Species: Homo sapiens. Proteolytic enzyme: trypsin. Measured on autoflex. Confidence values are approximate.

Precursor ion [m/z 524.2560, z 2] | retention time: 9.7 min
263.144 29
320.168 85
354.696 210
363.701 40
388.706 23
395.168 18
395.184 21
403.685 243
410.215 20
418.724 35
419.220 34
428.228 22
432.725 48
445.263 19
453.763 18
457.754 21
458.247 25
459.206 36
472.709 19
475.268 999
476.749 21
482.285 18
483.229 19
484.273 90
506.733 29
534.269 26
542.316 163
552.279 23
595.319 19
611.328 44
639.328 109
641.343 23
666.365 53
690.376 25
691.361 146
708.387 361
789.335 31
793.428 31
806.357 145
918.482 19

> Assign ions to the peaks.
445.263: y_3 +NRR
542.316: y_4 +P
806.357: y_6 +PS[+79.9663]
403.685: y_6(2+)
428.228: y_3-17
263.144: y_4-17(2+)
611.328: y_5-98
708.387: y_6-98
789.335: y_6-17
354.696: y_6-98(2+)
395.168: y_6-17(2+)
418.724: y_7-98(2+)
459.206: y_7-17(2+)
475.268: p-98(2+)

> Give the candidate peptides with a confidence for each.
{"LQPS[+79.9663]PNRR": 0.99}

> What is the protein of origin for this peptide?
Arf-GAP with SH3 domain, ANK repeat and PH domain-containing protein 2 (ASAP2, O43150), residues 709 to 716.

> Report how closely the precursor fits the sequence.
The deviation from the calculated m/z of 524.2584 is -4.6 ppm.